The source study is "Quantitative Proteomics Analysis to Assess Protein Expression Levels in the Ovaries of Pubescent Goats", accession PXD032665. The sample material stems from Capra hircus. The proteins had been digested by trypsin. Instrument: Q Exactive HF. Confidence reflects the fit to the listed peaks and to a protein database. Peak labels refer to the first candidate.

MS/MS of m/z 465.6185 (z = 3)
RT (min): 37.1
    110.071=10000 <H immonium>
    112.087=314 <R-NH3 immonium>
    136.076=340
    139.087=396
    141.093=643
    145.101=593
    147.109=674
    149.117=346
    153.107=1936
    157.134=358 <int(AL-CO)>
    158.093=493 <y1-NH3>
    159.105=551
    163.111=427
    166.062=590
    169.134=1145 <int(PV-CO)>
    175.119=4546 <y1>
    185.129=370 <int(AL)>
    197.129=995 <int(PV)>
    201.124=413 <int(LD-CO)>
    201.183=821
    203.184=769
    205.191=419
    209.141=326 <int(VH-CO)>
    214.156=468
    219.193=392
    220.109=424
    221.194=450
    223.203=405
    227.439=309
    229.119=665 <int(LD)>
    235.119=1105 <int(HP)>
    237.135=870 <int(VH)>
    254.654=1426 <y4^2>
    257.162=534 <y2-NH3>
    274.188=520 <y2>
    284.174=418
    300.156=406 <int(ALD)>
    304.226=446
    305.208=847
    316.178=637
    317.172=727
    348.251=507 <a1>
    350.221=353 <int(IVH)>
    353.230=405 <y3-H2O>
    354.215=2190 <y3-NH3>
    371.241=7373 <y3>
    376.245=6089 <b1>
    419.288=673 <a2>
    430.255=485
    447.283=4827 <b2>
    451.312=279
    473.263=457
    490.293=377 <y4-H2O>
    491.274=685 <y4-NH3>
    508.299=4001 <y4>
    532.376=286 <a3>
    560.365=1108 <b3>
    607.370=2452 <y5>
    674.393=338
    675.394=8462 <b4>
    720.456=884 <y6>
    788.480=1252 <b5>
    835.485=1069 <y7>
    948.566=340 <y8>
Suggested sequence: [iTRAQ8plex]-AALDIVHPVR
Confidence: very high, 99%
Close rivals: none close
Calculated monoisotopic mass: 1393.8348 Da
Error: -0.8 ppm
Cleavages seen: 9 of 9
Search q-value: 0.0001
From protein: A disintegrin and metalloproteinase with thrombospondin motifs 7 (ADAMTS7, A0A452E1F0)
Residues: 41-50
Protein's organism: Capra hircus
Neutral mass: 1393.834 Da
Residues whose order the peaks leave open: none